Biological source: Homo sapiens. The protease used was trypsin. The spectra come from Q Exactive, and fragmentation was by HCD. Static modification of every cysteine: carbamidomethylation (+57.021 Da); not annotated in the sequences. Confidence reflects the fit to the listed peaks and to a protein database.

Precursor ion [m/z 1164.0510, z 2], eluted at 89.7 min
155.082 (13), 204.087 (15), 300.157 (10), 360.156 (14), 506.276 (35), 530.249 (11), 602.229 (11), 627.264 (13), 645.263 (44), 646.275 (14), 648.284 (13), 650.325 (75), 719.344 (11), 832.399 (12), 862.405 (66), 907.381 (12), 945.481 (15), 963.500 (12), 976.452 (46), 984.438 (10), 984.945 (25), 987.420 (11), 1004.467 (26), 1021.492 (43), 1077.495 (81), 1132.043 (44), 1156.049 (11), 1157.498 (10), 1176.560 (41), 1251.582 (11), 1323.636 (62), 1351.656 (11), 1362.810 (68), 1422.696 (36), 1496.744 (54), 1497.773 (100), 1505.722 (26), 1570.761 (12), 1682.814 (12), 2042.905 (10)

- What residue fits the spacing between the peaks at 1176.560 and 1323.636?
  The two peaks differ by 147.076; this matches phenylalanine (F), residue mass 147.068.

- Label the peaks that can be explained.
  155.082 b2, 360.156 int(PFD), 506.276 y4, 530.249 b5, 627.264 b6-H2O, 645.263 b6, 650.325 y6, 719.344 int(PFDLM(ox)V), 862.405 y8, 976.452 y9, 1004.467 b9, 1021.492 y18^2, 1077.495 y10, 1132.043 prec-CH4SO^2, 1176.560 y11, 1323.636 y12, 1351.656 b12, 1422.696 y13, 1682.814 y15

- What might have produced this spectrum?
  PGMPFDLM(ox)VFVTNPDGSPAYR (very strong)

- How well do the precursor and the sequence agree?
  Error +4.8 ppm vs. calculated m/z 1164.0454.

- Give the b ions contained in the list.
  b2, b5, b6, b9 and b12.